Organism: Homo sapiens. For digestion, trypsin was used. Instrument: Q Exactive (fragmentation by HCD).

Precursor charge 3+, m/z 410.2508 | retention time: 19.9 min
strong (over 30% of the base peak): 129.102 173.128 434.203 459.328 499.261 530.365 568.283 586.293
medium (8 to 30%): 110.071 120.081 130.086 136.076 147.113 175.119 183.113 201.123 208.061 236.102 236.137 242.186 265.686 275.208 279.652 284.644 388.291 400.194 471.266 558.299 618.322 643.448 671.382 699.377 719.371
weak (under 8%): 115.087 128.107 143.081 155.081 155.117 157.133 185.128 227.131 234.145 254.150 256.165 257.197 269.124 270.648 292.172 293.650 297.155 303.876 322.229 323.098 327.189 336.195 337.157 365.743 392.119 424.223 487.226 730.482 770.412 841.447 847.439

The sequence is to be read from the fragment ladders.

A precursor at m/z 410.2508 with charge 3+ means a neutral mass of 1227.731 Da.

y ladder, read from the C-terminal end, beginning with water plus a proton (19.018):
y1 147.113: +128.095 = K
y2 275.208: +128.095 = K
y3 388.291: +113.083 = L/I
y4 459.328: +71.037 = A
y5 530.365: +71.037 = A
y6 643.448: +113.083 = L/I
y7 730.482: +87.034 = S
MH+ - last y ion: 498.26 = a gap, not read here

The b ions, taken from the N-terminus, build up from a proton (1.007):
b(n) 400.194: +399.187 = a gap, not read here
b(n) 499.261: +99.067 = V
b(n) 586.293: +87.032 = S
b(n) 699.377: +113.084 = L/I
b(n) 770.412: +71.035 = A
b(n) 841.447: +71.035 = A
What is left from the last b ion to MH+ less water: 369.28 = a gap, not read here

Reading, N- to C-terminus: [gap 399.187]VSLAALKK (unresolved stretches are given as masses). Read L as L or I.

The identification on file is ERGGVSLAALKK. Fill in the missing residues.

The gap of 399.187 is ERGG, calculated 399.187.
The peptide's calculated mass is 1227.730 Da.

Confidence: 0.99
Interpreted peaks:
internal AA-CO 115.087
y1-H2O+ 129.102
y1-NH3+ 130.086
internal AA 143.081
y1+ 147.113
internal LA-CO 157.133
internal SL-CO 173.128
internal SL-H2O 183.113
internal LA 185.128
internal SL 201.123
internal LK 242.186
internal LAA 256.165
y2-H2O+ 257.197
y5++ 265.686
b2-NH3+ 269.124
y2+ 275.208
b6-H2O++ 284.644
b6++ 293.650
y6++ 322.229
y7++ 365.743
y3+ 388.291
b4+ 400.194
y4+ 459.328
a5+ 471.266
b5+ 499.261
y5+ 530.365
a6+ 558.299
b6-H2O+ 568.283
b6+ 586.293
y6+ 643.448
a7+ 671.382
b7+ 699.377
y7+ 730.482
b8+ 770.412
b9+ 841.447